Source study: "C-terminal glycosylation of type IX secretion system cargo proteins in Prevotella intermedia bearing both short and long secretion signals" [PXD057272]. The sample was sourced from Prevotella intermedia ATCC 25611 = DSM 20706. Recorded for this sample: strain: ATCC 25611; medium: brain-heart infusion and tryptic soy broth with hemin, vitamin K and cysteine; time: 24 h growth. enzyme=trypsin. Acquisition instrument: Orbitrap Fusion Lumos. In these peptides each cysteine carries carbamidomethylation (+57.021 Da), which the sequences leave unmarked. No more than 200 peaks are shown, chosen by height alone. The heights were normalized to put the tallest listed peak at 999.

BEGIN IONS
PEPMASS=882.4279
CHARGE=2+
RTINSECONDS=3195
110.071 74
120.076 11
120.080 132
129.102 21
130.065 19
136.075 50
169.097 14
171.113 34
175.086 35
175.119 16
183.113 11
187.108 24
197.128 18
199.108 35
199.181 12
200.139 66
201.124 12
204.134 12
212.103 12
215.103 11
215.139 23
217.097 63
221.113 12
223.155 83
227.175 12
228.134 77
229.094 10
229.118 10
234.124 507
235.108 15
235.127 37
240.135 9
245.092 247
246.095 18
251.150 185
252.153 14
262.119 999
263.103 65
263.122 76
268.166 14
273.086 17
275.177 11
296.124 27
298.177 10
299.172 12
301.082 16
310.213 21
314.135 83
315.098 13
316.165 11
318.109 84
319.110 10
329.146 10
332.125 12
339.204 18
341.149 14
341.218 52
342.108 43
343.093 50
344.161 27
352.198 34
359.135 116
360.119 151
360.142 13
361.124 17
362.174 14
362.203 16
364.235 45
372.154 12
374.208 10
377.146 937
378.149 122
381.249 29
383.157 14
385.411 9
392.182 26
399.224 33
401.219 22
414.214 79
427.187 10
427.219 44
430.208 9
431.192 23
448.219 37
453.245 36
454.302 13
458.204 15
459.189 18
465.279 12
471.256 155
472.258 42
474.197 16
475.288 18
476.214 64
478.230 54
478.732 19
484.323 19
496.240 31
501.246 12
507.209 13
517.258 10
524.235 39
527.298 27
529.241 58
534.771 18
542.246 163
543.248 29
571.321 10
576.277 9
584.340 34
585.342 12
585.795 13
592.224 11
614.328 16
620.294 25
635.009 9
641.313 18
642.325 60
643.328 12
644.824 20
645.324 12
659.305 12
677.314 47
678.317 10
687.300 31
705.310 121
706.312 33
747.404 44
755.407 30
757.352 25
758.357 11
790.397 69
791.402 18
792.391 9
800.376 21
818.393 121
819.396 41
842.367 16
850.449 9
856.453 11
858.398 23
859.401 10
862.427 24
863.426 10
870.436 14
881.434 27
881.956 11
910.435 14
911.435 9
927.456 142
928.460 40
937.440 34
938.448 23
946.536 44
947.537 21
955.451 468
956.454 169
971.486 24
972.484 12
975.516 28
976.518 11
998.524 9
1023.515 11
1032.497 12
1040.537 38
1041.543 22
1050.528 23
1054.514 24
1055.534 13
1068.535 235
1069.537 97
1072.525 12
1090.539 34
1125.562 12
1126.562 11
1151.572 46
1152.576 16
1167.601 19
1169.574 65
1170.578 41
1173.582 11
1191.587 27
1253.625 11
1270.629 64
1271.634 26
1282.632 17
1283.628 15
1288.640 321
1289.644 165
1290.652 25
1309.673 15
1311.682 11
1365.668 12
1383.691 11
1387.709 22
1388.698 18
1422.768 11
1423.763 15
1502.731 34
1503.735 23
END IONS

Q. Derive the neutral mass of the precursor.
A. Take the m/z, subtract 1.00728, multiply what remains by 2, and you get 1762.841 Da.

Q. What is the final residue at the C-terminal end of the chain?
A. Threonine [T].

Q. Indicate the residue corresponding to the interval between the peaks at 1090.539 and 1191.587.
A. Gap 101.048: threonine (T), residue mass 101.048.

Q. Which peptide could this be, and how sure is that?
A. NFDVPTDLDYLHITT - 0.99

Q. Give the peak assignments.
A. 221.113 is y2, 471.256 is y4, 584.340 is y5, 747.404 is y6, 862.427 is y7, 975.516 is y8, 1090.539 is y9, 1191.587 is y10, 1288.640 is y11, 644.824 is y11 2+, 1387.709 is y12, 1502.731 is y13, 262.119 is b2, 377.146 is b3, 476.214 is b4, 453.245 is y4-H2O, 1072.525 is y9-H2O, 1173.582 is y10-H2O, 1270.629 is y11-H2O, 245.092 is b2-NH3, 359.135 is b3-H2O, 360.119 is b3-NH3, 458.204 is b4-H2O, 459.189 is b4-NH3, 234.124 is a2, 448.219 is a4, 171.113 is int. PT-CO, 187.108 is int. DV-CO, 197.128 is int. VP, 199.108 is int. PT, 201.124 is int. DL-CO, 215.103 is int. DV, 215.139 is int. IT, 223.155 is int. LH-CO, 229.118 is int. DL, 235.108 is int. FD-CO, 251.150 is int. LH, 263.103 is int. FD, 296.124 is int. PTD-H2O, 298.177 is int. VPT, 314.135 is int. PTD, 352.198 is int. HIT, 362.174 is int. FDV, 364.235 is int. LHI, 392.182 is int. LDY, 414.214 is int. YLH, 427.219 is int. PTDL, 465.279 is int. LHIT, 507.209 is int. DLDY, 527.298 is int. YLHI, 529.241 is int. DYLH, 542.246 is int. PTDLD, 705.310 is int. PTDLDY, 110.071 is imm(H), 120.080 is imm(F), 136.075 is imm(Y), 235.127 is a2 iso1, 246.095 is b2-NH3 iso1, 252.153 is int. LH iso1, 263.122 is b2 iso1, 360.142 is b3-H2O iso1, 361.124 is b3-NH3 iso1, 378.149 is b3 iso1, 472.258 is y4 iso1, 543.248 is int. PTDLD iso1, 585.342 is y5 iso1, 645.324 is y11 2+ iso1, 706.312 is int. PTDLDY iso1, 863.426 is y7 iso1, 976.518 is y8 iso1, 1271.634 is y11-H2O iso1, 1289.644 is y11 iso1, 1290.652 is y11 iso2, 1503.735 is y13 iso1

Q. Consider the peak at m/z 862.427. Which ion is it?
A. For m/z 862.427, the assignment is y7: the last 7 residues (DYLHITT), charge 1+.

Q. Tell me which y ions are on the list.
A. y2, y4, y5, y6, y7, y8, y9, y10, y11, y12 and y13.

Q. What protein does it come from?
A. Phosphoserine aminotransferase (serC, A0A2D3L5L3), residues 130 to 144.

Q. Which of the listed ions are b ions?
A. b2, b3 and b4.